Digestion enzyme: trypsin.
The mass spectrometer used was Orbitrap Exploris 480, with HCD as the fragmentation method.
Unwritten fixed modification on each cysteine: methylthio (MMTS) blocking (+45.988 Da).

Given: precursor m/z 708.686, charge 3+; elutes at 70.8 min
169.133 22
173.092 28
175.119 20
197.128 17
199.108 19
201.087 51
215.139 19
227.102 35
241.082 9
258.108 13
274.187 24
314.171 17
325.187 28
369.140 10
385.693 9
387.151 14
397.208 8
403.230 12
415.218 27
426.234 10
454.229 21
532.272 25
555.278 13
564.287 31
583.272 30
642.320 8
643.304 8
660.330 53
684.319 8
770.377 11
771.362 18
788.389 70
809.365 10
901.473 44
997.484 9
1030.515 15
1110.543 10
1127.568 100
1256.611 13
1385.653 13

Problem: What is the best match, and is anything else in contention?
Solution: AEITPVQEEPEIQQEEVR
Confidence: 0.99

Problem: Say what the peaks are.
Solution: 175.119 [y1 +R] | 274.187 [y2 +V] | 403.230 [y3 +E] | 532.272 [y4 +E] | 660.330 [y5 +Q] | 788.389 [y6 +Q] | 901.473 [y7 +I] | 1030.515 [y8 +E] | 1127.568 [y9 +P] | 564.287 [y9^2+] | 1256.611 [y10 +E] | 1385.653 [y11 +E] | 201.087 [b2 +AE] | 314.171 [b3 +I] | 415.218 [b4 +T] | 997.484 [b9] | 642.320 [y5-H2O] | 643.304 [y5-NH3] | 770.377 [y6-H2O] | 771.362 [y6-NH3] | 385.693 [y6-H2O^2+] | 1110.543 [y9-NH3] | 555.278 [y9-H2O^2+] | 684.319 [y11-H2O^2+] | 397.208 [b4-H2O] | 173.092 [a2] | 169.133 [int. PV-CO] | 197.128 [int. PV] | 199.108 [int. TP] | 215.139 [int. IT] | 227.102 [int. EP] | 258.108 [int. QE] | 325.187 [int. PVQ] | 369.140 [int. QEE-H2O] | 387.151 [int. QEE] | 426.234 [int. TPVQ] | 454.229 [int. PVQE] | 583.272 [int. PVQEE]

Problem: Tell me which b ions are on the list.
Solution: b2, b3, b4 and b9.

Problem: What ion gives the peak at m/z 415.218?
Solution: m/z 415.218 is identified as b4, representing the first 4 residues (AEIT), charge 1+.

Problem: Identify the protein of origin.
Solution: Uncharacterized protein (AXG93_441s1190, A0A176W2S6), residues 1142 to 1159; the same sequence is also encoded elsewhere (other genes: 1).

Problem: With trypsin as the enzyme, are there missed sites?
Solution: No site was missed.